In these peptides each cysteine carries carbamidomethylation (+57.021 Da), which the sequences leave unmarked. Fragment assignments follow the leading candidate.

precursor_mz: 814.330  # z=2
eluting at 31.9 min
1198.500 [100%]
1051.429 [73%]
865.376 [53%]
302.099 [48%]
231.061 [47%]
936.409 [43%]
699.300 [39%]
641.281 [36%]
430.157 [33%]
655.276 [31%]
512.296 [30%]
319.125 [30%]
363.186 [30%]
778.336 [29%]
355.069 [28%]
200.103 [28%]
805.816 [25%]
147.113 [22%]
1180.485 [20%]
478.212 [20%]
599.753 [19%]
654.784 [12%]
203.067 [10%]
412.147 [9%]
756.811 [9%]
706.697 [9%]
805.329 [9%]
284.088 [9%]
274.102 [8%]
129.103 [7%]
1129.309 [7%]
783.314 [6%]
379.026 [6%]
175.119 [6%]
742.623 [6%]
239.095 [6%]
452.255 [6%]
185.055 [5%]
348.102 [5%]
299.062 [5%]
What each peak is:
129.10  y1-H2O
147.11  y1
200.10  int(AQ)
203.07  a2
231.06  b2
274.10  a3
284.09  b3-H2O
302.10  b3
363.19  y3
412.15  b4-H2O
430.16  b4
478.21  y4
599.75  y10++
641.28  y5
654.78  y11-H2O++
655.28  y11-NH3++
699.30  y12++
756.81  y13++
778.34  y6
805.33  prec-H2O++
805.82  prec-NH3++
865.38  y7
936.41  y8
1051.43  y9
1180.49  y10-H2O
1198.50  y10
First choice: DDAQFDASHYDSEK, 0.99
Share of listed intensity explained: 83%

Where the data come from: The sample derives from Homo sapiens. Ions fragmented via HCD.